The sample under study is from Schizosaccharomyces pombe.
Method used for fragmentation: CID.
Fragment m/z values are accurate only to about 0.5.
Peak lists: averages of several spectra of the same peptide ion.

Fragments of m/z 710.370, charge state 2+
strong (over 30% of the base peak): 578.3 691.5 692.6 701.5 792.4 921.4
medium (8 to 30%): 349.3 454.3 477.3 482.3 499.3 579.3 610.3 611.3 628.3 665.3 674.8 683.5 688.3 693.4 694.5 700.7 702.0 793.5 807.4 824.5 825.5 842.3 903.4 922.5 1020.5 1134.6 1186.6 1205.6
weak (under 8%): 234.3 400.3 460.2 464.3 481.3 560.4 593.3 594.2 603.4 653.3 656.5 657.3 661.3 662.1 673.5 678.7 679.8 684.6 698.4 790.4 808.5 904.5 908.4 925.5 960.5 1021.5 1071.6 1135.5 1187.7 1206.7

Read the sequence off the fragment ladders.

With m/z 710.370 and charge 2+, the precursor has a neutral mass of 1418.725 Da.

y ladder, read from the C-terminal end, beginning with water plus a proton (19.018):
y? 349.3: +330.3 = an open gap
y? 477.3: +128.0 = K/Q
y? 578.3: +101.0 = T
y? 691.5: +113.2 = L/I
y? 792.4: +100.9 = T
y? 921.4: +129.0 = E
y? 1020.5: +99.1 = V
y? 1134.6: +114.1 = N
y? 1205.6: +71.0 = A
Last y ion to MH+: 214.1 = a gap consistent with D + V, or L/I + T

b series read N-terminus first; origin at a proton (1.007):
b? 400.3: +399.3 = an open gap
b? 499.3: +99.0 = V
b? 628.3: +129.0 = E
b? 1071.6: +443.3 = an open gap
b? 1186.6: +115.0 = D
Subtracting water and the last b ion from MH+: 215.1 = a gap consistent with K/Q + S, or N + T

Putting the steps together: (214.1 Da)ANVETLT(K/Q)D(215.1 Da). This is not a full sequence. Read L as L or I.

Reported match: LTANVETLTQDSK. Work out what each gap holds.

214.1: LT, 214.132 by calculation
215.1: SK, 215.127 by calculation
Calculated mass 1418.725 Da; observed 1418.725 Da.

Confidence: 99%
What each peak is:
y_3: 349.3
y_4: 477.3
y_5: 578.3
y_6: 691.5
y_7: 792.4
y_8: 921.4
y_9: 1020.5
y_10: 1134.6
y_11: 1205.6
y_11++: 603.4
b_4: 400.3
b_5: 499.3
b_6: 628.3
b_10: 1071.6
b_11: 1186.6
y_4-NH3: 460.2
y_6-H2O: 673.5
y_8-H2O: 903.4
b_5-H2O: 481.3
b_5-NH3: 482.3
b_6-H2O: 610.3
b_6-NH3: 611.3
b_8-H2O: 824.5
b_9-H2O: 925.5
prec-H2O++: 701.5
y_5 iso1: 579.3
y_7 iso1: 793.5
y_8 iso1: 922.5
y_9 iso1: 1021.5
y_10 iso1: 1135.5
y_11 iso1: 1206.7